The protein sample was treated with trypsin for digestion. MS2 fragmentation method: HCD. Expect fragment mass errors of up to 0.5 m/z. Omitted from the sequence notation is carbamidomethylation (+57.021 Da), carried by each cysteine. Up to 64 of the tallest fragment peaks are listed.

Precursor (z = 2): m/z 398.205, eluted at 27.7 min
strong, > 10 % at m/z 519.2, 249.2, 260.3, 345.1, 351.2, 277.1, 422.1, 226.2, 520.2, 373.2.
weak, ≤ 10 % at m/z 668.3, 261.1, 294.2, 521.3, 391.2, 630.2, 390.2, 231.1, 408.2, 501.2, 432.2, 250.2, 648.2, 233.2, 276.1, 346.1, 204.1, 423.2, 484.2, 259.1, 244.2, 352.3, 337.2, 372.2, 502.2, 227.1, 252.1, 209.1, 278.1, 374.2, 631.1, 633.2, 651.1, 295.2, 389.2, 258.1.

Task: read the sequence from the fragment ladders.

Precursor record: m/z 398.205 | charge 2+ | neutral mass 794.395 Da.

Series: y; read from: C-terminus; start: water plus a proton (19.018):
y2 294.2: +275.2 = a gap that may be C(+57.02) + D, or F + K/Q, or K/Q + M(+15.99) (this step gives no order)
y3 351.2: +57.0 = G
y4 422.1: +70.9 = A
y5 519.2: +97.1 = P
y6 648.2: +129.0 = E
Final y -> MH+: 147.2 = F

From these steps alone: FEPAG[275.2 Da].

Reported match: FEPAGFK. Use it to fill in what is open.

Gap 275.2 -> FK (275.163)
The whole peptide comes to 794.396 Da, against 794.395 measured.

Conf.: 99%
Ion assignments: y5+ (519.2), a2+ (249.2), y5++ (260.3), y3+ (351.2), b2+ (277.1), y4+ (422.1), y5+ 13C (520.2), y2+ (294.2), y6-H2O+ (630.2), y6+ (648.2), y2-H2O+ (276.1), y4+ 13C (423.2), b5-H2O+ (484.2), b2-H2O+ (259.1), y3+ 13C (352.3), y6-H2O+ 13C (631.1)